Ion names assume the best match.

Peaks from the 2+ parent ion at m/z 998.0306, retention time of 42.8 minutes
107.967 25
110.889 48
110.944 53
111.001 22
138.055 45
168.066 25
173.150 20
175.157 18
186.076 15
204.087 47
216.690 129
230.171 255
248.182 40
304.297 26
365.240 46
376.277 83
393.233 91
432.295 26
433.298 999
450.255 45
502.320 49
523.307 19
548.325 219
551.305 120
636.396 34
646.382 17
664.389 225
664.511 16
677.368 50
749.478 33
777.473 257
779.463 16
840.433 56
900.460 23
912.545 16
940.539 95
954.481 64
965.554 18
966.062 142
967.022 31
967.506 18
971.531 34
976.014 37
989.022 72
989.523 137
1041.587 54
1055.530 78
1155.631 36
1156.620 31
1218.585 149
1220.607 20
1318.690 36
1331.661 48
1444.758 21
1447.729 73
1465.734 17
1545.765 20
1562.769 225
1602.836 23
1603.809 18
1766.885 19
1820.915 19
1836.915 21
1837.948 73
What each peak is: y1 +K(tmt) 376.277; y2 +G 433.298; y3 +N(deam) 548.325; y4 +E 677.368; y5 +Y 840.433; y6 +N 954.481; y7 +T 1055.530; y8 +Y 1218.585; y9 +I 1331.661; y10 +L 1444.758; y12 +GT 1602.836; b1 +(tmt)-Y 393.233; b2 +G 450.255; b3 +T 551.305; b4 +L 664.389; b5 +I 777.473; b6 +Y 940.539; b7 +T 1041.587; b8 +N 1155.631; b9 +Y 1318.690; b10 +E 1447.729; b11 +N(deam) 1562.769; b4-H2O 646.382; a1 365.240; a3 523.307; a4 636.396; a5 749.478; a6 912.545; p-H2O++ 989.022; p-NH3++ 989.523; tag ion 230.171
Peptide call: (tmt)-YGTLIYTNYEN(deam)GK(tmt)
Match probability: 99%
PTMs: a TMT 6/10/11-plex tag on the N-terminus, deamidation on N11 and a TMT 6/10/11-plex tag on K13; Monoisotopic mass: 1994.0403 Da; Error: +3.2 ppm; Backbone bonds with an ion: 12 of 12; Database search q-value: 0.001; From protein: Glutathione S-transferase P (Gstp1, P04906); Position in protein: 104-116; Species: Rattus norvegicus; Observed mass: 1994.047 Da; Residues the ladder does not order: none

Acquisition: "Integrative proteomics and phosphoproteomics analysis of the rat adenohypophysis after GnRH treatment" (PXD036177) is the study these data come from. Origin (species): Rattus norvegicus. Experimental condition: material: adenohypophysis; multiplexed conditions: negative control and GnRH (gonadorelin) treated. Proteins were digested with trypsin. Spectra from Q Exactive HF, fragmentation method HCD.